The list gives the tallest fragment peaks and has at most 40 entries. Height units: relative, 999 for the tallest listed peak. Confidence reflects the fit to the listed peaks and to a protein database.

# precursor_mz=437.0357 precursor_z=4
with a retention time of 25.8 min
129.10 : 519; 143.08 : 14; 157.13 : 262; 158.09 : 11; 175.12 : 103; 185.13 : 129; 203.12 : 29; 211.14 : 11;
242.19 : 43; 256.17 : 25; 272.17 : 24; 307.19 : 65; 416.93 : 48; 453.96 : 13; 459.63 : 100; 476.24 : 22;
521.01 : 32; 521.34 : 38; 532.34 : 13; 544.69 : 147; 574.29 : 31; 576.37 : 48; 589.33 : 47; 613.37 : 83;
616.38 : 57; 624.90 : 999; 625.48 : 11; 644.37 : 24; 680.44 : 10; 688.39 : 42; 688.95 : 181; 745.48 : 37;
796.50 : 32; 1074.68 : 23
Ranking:
1. LAAIKPAKRPQLALVR: 99%
Mods: none; Elemental formula: C80H145N25O18; Precursor error: -3.6 ppm; Matched intensity: 71%; Precursor neutral mass: 1744.114 Da; Stretches of unproven order: A7-R9, P10-V15
Assignments: 143.08 (int AA), 157.13 (a2), 158.09 (y1-NH3), 175.12 (y1), 185.13 (b2), 242.19 (int IK), 256.17 (b3), 416.93 (y11+++), 459.63 (y12+++), 521.01 (y14+++), 521.34 (y14+++ M+1), 532.34 (y9-NH3++), 544.69 (y15+++), 576.37 (y10++), 616.38 (y11-NH3++), 624.90 (y11++), 680.44 (y12-NH3++), 688.95 (y12++), 745.48 (y13++), 796.50 (y7)

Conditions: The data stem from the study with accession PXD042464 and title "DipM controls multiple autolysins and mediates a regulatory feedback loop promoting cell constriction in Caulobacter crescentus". The analysed material came from Caulobacter vibrioides. The sample: strain: NA1000 derivative; material: cells; extract: anti-FLAG co-immunoprecipitation after formaldehyde crosslinking. Proteins were proteolysed with trypsin. Fragmentation by HCD; spectra measured on Q Exactive Plus.